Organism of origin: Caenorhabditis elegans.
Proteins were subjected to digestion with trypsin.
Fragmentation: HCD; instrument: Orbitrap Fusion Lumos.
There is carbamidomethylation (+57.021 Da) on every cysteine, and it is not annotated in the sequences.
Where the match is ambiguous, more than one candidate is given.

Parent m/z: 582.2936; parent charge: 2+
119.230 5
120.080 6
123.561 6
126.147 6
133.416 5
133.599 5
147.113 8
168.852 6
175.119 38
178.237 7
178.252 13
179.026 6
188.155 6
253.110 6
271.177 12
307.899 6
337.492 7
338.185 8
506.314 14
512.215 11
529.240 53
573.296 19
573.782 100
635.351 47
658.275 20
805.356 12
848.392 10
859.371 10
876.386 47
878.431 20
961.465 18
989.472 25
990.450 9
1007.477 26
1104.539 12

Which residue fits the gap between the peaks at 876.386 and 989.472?
Spacing 113.086 -> leucine or isoleucine (L/I), residue mass 113.084.

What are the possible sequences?
REQDEFAIR [firm]

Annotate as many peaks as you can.
120.080 → imm. F
175.119 → y1+
271.177 → y2-NH3+
506.314 → y4+
512.215 → b4-NH3+
529.240 → b4+
573.296 → parent-H2O++
573.782 → parent-NH3++
635.351 → y5+
658.275 → b5+
805.356 → b6+
848.392 → a7+
859.371 → b7-NH3+
876.386 → b7+
878.431 → y7+
989.472 → b8+
990.450 → y8-NH3+
1007.477 → y8+